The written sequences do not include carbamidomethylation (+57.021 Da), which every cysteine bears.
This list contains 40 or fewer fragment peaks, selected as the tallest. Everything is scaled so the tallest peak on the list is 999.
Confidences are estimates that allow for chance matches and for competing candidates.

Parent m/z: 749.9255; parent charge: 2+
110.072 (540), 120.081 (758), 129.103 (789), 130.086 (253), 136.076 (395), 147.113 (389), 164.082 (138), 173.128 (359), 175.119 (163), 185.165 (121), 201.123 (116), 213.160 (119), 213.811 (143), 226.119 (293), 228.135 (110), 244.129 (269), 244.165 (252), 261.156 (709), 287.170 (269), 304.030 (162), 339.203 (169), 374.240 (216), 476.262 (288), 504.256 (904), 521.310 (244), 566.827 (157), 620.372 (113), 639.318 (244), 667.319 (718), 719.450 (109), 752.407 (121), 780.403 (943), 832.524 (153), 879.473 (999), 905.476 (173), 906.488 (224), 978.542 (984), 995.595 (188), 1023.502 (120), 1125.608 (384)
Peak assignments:
110.07: imm(H)
120.08: imm(F)
129.10: y1-18
130.09: y1-17
136.08: imm(Y)
147.11: y1
185.17: int(IV-28)
213.16: int(IV)
228.14: int(LN)
244.13: y2-17
261.16: y2
374.24: y3
476.26: a5
504.26: b5
521.31: y4
566.83: y9(2+)
620.37: y5
667.32: b6
719.45: y6
752.41: a7
780.40: b7
832.52: y7
879.47: b8
978.54: b9
995.60: y8
1125.61: b10
Top hit: (-17.03)-QVGVHYIVVFLNK
Posterior probability: 99%
Mods: cyclisation to pyroglutamate on the N-terminus; Molecular formula: C73H111N17O17; Calculated monoisotopic mass: 1497.8344 Da; Precursor mass error: +1.4 ppm; Intensity explained: 80%; Source protein: Elongation factor Tu (tuf, A0AAI8QHM7); Residues: 125-137; Protein's organism: Helicobacter cinaedi; Precursor neutral mass: 1497.836 Da; Residues the ladder does not order: Q1-V4

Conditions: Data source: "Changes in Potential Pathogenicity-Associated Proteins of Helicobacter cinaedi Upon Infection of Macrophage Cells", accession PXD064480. The sample was obtained from Helicobacter cinaedi CCUG 18818 = ATCC BAA-847. Recorded for this sample: strain: ATCC BAA-847. Protein digestion was performed with trypsin. The measurements were made on Q Exactive HF.